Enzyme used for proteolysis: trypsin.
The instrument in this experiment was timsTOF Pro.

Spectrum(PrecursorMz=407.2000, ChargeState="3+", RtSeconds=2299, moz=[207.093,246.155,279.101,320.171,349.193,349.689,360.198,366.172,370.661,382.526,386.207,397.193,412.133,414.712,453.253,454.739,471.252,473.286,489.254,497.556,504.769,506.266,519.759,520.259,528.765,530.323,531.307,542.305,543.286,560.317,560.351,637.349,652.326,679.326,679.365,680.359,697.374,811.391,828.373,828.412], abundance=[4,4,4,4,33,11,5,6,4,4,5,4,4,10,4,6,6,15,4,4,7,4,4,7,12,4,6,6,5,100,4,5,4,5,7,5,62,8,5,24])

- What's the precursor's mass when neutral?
  In daltons, 1218.578, from (m/z − 1.00728) × 3.

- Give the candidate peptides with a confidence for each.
  #1 YDLMHSINAR	very high

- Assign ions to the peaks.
  y5 = 560.317, y6 = 697.374, y6(2+) = 349.193, y7 = 828.412, y4 = 473.286, y9(2+) = 528.765, y7(2+) = 414.712, y7-NH3 = 811.391, y9-NH3(2+) = 520.259, y6-H2O = 679.365, y5-H2O = 542.305, y8(2+) = 471.252, y6-NH3 = 680.359, y3 = 360.198, y5-NH3 = 543.286, b2 = 279.101, y9-H2O(2+) = 519.759, y2 = 246.155

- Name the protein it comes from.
  Hydroxysteroid dehydrogenase-like protein 2 (EDS130_LOCUS4784, A0A813STP5, Adineta ricciae), residues 114 to 123 (shared; other genes: 10).

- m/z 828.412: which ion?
  The identity of the m/z 828.412 peak is y7: the last 7 residues (MHSINAR), charge 1+.

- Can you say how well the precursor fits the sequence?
  A theoretical m/z of 407.2011 puts the error at -2.8 ppm.

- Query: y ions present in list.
  y2, y3, y4, y5, y6, y7, y8 and y9.